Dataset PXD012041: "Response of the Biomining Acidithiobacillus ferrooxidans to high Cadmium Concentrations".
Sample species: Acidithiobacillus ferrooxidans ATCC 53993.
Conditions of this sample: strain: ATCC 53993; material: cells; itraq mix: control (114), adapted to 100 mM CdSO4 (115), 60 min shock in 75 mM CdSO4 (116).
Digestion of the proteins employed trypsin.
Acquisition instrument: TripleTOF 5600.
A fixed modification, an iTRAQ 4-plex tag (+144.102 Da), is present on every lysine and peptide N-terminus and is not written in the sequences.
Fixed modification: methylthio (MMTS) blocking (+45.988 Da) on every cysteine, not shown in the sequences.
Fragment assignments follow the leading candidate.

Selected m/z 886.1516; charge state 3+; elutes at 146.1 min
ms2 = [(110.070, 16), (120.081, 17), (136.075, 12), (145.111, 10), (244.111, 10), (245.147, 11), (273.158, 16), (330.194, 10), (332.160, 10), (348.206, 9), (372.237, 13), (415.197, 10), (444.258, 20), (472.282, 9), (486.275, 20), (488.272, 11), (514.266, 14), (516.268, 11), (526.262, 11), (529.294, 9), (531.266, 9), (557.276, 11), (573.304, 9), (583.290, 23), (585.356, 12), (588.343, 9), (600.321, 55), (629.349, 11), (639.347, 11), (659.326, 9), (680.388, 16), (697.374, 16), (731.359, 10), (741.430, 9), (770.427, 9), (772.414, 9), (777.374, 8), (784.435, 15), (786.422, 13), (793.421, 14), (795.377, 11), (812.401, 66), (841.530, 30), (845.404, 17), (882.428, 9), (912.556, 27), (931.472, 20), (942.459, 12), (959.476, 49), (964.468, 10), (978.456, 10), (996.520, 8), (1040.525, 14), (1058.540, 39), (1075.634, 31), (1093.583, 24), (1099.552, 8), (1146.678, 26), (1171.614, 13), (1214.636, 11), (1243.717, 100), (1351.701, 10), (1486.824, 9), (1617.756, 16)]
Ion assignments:
120.08,immonium F
136.08,immonium Y
332.16,int(PAY)
372.24,b2
486.28,b3
583.29,b4-NH3
600.32,b4
697.37,b5
795.38,b6-NH3
812.40,b6
841.53,y8
912.56,y9
931.47,a7
942.46,b7-NH3
959.48,b7
1040.53,b8-H2O
1058.54,b8
1075.63,y10
1146.68,y11
1171.61,b9
1243.72,y12
Match: QVNNPDFVLNQPAYAGAQILLAR
Reliability: 99%
Could also be: -
Modified residues: only the fixed ones
Calculated mass: 2655.4255 Da
Precursor mass error: +2.8 ppm
Matched intensity: 55%
Cleavages seen: 13 of 22
Order taken from the database: Q1-V2, N10-Q11, G16-R23